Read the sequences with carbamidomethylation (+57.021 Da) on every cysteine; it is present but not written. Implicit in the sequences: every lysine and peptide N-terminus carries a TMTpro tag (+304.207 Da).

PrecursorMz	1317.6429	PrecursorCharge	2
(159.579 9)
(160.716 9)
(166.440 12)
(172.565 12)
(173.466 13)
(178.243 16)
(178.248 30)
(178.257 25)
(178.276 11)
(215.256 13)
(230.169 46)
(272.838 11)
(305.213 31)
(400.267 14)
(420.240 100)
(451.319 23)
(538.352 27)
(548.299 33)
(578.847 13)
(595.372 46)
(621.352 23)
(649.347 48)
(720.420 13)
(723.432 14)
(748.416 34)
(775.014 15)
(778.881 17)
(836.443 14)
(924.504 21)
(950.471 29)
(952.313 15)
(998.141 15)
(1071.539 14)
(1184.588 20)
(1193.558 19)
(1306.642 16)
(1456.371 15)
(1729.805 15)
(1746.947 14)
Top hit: DQTVSDNELQEM(ox)SNQGSK (confident)
Chemical formula: C94[13C]14H178N26[15N]4O43S | Theoretical neutral mass: 2633.2736 Da | Explained intensity: 57% | Cleavages seen: 13 of 17 | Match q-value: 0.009 | Protein: Clusterin (CLU, P10909) | Species: Homo sapiens | Precursor neutral mass: 2633.271 Da | Cleavage: one end was not made by the enzyme | Order not shown by the fragments: S5-D6, N7-E8, Q10-E11, S13-N14
Assignments:
451.319: y1
538.352: y2
595.372: y3
723.432: y4
924.504: y6
1071.539: y7
420.240: b1
548.299: b2
649.347: b3
748.416: b4
950.471: b6
1193.558: b8
1306.642: b9
621.352: a3
720.420: a4
305.213: cleaved tag

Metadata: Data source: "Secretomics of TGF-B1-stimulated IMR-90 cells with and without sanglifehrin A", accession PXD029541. Sample species: Homo sapiens. The protease used was trypsin.